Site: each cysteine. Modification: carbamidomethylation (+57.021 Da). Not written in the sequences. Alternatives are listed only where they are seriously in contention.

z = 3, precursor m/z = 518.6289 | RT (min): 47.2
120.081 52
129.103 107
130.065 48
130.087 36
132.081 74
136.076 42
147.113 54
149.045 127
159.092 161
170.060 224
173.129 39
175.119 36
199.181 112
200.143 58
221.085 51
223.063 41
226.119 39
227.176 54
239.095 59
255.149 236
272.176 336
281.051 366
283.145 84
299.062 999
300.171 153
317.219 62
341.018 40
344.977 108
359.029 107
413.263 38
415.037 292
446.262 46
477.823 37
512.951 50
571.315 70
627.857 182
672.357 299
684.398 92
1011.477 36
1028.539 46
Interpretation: WLIINNKPEEGLK
Assignment confidence: high, 99%
Modified residues: none
Formula: C72H116N18O20
Calculated mass: 1552.8613 Da
Intensity explained: 33%
Neutral mass: 1552.865 Da
Peaks accounted for: 147.11 y_1, 317.22 y_3, 446.26 y_4, 672.36 y_6, 1028.54 y_9, 571.32 y_10++, 627.86 y_11++, 684.40 y_12++, 300.17 b_2, 129.10 y_1-H2O, 130.09 y_1-NH3, 272.18 a_2, 512.95 precursor-NH3+++, 159.09 imm W

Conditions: Sample origin: Homo sapiens. The sample was digested using trypsin. Peptides were fragmented with HCD.